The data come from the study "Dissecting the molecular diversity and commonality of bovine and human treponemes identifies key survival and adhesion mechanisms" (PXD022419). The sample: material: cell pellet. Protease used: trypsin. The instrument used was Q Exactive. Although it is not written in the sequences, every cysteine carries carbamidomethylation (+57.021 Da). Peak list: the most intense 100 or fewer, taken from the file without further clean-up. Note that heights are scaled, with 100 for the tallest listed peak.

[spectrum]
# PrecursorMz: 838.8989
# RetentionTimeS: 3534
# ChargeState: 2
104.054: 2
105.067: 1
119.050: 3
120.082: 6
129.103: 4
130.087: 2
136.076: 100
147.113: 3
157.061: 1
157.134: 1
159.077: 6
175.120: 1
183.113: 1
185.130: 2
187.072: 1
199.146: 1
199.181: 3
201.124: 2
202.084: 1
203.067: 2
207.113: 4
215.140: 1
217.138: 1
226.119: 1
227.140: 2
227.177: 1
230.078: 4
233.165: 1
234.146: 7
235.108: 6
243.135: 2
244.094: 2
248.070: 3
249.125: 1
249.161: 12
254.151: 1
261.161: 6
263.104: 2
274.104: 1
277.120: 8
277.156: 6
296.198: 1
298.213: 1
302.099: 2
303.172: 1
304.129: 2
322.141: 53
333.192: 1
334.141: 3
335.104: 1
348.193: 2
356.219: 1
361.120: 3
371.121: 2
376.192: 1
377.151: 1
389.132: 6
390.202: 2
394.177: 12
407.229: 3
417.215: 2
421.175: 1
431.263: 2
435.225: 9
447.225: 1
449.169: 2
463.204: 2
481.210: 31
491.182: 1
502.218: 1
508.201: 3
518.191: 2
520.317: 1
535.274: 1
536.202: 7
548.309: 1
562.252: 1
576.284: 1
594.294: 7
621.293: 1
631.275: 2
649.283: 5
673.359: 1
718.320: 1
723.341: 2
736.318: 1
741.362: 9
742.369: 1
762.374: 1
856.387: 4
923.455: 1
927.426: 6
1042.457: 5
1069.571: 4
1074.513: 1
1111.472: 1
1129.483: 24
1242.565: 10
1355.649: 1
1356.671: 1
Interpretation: SAYLISDADFISCSK (99%)
PTMs: only the fixed ones; Chemical formula: C73H113N17O26S; Calculated mass: 1675.7763 Da; Precursor mass error: +4.1 ppm; Explained intensity: 82%; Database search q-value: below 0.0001; Observed mass: 1675.783 Da; Order not shown by the fragments: S1-A2
Peaks accounted for: 120.082 imm(F); 129.103 y1-H2O; 130.087 y1-NH3; 136.076 imm(Y); 147.113 y1; 159.077 b2; 183.113 internal IS-H2O; 187.072 internal DA; 199.181 internal LI-CO; 201.124 internal IS; 203.067 internal SD; 207.113 internal AY-CO; 227.177 internal LI; 233.165 internal FI-CO; 234.146 y2; 235.108 internal AY; 248.070 internal SC; 249.161 internal YL-CO; 261.161 internal FI; 263.104 internal DF; 274.104 internal SDA; 277.156 internal YL; 302.099 internal DAD; 304.129 b3-H2O; 322.141 b3; 334.141 internal ADF; 335.104 internal SCS; 348.193 internal AYL; 377.151 y3-NH3; 389.132 internal SDAD; 394.177 y3; 407.229 a4; 417.215 b4-H2O; 435.225 b4; 447.225 internal ADFI; 449.169 internal DADF; 481.210 y4; 520.317 a5; 548.309 b5; 576.284 y5-H2O; 594.294 y5; 741.362 y6; 742.369 y6 isotope; 856.387 y7; 927.426 y8; 1042.457 y9; 1111.472 y10-H2O; 1129.483 y10; 1242.565 y11; 1355.649 y12